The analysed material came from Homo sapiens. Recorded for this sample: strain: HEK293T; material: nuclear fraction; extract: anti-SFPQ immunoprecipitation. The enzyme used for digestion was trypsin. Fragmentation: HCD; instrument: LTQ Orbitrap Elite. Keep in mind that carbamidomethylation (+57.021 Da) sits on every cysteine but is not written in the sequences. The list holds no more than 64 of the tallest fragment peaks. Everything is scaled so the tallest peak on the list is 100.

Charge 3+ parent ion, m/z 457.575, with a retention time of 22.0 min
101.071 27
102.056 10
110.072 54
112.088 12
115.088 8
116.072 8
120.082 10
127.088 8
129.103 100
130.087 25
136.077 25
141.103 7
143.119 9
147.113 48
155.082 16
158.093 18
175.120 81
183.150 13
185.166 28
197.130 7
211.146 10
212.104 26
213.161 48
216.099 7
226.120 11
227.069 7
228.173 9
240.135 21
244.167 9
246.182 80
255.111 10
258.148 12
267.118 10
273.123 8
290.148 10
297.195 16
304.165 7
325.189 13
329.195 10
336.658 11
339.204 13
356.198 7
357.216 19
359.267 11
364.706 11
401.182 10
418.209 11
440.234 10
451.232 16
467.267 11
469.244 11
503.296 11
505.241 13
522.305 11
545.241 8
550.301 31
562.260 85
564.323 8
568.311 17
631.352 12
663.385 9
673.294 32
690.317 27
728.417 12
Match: EKVPGGLQGSQDR
Estimated probability: 99%
Mods: none
Theoretical neutral mass: 1369.6950 Da
Matched intensity: 42%
From protein: YLP motif-containing protein 1 (YLPM1, P49750)
Position in protein: 1091-1103
Organism: Homo sapiens
Residues the ladder does not order: E1-K2, P4-G6
Peak annotations:
101.071,imm. Q
102.056,a(1)
112.088,imm. R-NH3
158.093,y(1)-NH3
175.120,y(1)
212.104,internal-PGG
240.135,b(2)-H2O
258.148,b(2)
273.123,y(2)-NH3
290.148,y(2)
325.189,internal-PGGL
336.658,y(6)-H2O 2+
339.204,b(3)-H2O
356.198,internal-GGLQ
357.216,b(3)
401.182,y(3)-NH3
418.209,y(3)
505.241,y(4)
545.241,y(5)-NH3
550.301,b(6)-H2O
562.260,y(5)
568.311,b(6)
663.385,b(7)-H2O
673.294,y(6)-NH3
690.317,y(6)